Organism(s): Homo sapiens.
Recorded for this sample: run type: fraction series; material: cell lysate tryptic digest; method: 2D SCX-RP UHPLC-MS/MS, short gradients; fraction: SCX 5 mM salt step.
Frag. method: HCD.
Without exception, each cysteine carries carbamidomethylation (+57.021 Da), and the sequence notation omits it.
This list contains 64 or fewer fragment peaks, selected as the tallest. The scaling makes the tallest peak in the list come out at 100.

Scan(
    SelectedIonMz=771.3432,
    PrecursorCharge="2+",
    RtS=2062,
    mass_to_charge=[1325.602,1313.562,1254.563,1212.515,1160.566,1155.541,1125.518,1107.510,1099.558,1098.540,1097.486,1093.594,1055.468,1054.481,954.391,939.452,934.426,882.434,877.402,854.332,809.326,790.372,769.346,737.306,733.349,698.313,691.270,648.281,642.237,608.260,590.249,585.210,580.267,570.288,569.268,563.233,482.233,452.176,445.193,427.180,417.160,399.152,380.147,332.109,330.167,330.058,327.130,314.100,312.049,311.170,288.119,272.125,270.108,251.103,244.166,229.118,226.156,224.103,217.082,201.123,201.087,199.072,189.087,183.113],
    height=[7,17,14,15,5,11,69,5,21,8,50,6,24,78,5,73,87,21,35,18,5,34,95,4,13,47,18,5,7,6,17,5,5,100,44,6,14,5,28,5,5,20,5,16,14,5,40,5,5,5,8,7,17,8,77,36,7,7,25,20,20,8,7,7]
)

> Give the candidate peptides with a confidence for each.
LDTDYGSGYPNDPK (99%)

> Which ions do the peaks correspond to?
mz,ion
201.123,a(2)
226.156,y(2)-H2O
229.118,b(2)
244.166,y(2)
314.100,internal-DTD-H2O
327.130,internal-PND
330.167,b(3)
332.109,internal-DTD
380.147,internal-TDY
427.180,b(4)-H2O
445.193,b(4)
570.288,y(5)
590.249,b(5)-H2O
608.260,b(5)
648.281,y(12)-H2O^2+
733.349,y(6)
790.372,y(7)
809.326,b(8)
877.402,y(8)
934.426,y(9)
954.391,b(9)-H2O
1097.486,y(10)
1212.515,y(11)
1313.562,y(12)
Probably mixed in: ESAEADGLAESSYGR/2 at m/z 771.34, with b(2) 217.082, b(3) 288.119, b(4) 417.160, y(4) 482.233, y(5) 569.268, y(6) 698.313, y(7) 769.346, y(8) 882.434, y(9) 939.452, y(10) 1054.481, y(11) 1125.518, y(12) 1254.563, y(13) 1325.602